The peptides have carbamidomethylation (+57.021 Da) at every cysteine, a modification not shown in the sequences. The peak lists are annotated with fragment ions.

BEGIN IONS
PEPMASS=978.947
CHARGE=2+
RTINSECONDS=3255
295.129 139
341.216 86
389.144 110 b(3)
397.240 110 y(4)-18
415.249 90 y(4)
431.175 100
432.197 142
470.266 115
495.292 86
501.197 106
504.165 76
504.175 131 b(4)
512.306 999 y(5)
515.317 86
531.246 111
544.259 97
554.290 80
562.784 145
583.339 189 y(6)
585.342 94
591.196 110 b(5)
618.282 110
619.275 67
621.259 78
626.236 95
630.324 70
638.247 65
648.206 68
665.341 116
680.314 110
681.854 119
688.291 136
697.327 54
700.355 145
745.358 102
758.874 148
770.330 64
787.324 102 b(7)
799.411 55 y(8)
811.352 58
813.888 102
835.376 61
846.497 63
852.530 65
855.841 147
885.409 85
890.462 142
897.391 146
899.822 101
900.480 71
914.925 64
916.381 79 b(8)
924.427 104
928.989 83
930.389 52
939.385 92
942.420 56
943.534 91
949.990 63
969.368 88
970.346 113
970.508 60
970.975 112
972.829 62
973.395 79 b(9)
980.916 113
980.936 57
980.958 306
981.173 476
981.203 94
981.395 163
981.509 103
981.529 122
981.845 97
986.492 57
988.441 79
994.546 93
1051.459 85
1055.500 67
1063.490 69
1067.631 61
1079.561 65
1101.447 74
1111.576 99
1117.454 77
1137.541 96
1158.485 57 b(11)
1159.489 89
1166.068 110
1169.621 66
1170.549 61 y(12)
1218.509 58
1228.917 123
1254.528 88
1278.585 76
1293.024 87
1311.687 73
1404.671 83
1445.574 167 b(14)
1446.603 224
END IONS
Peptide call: ECVDSPVEGGQSEAPPSLV (0.99)
Theoretical neutral mass: 1955.8782 Da
Share of listed intensity explained: 21%
Backbone bonds with an ion: 10 of 18
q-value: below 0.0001
Taxon: Homo sapiens
Observed mass: 1955.879 Da
Cleavage: one end was not made by the enzyme
Residues the ladder does not order: E1-V3, P6-V7, G10-Q11, S12-E13, P16-V19

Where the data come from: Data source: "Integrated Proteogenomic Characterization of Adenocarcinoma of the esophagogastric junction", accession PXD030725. Sampled organism(s): Homo sapiens. Proteomic and phosphoproteomic profiling of esophagogastric junction adenocarcinoma tumors and paired normal adjacent tissues from patients. The design supports tumor versus normal adjacent tissue comparisons and comparison of proteomic subtypes among tumors. Conditions of this sample: material: esophagogastric junction tissue. Protease: trypsin. Which instrument? autoflex.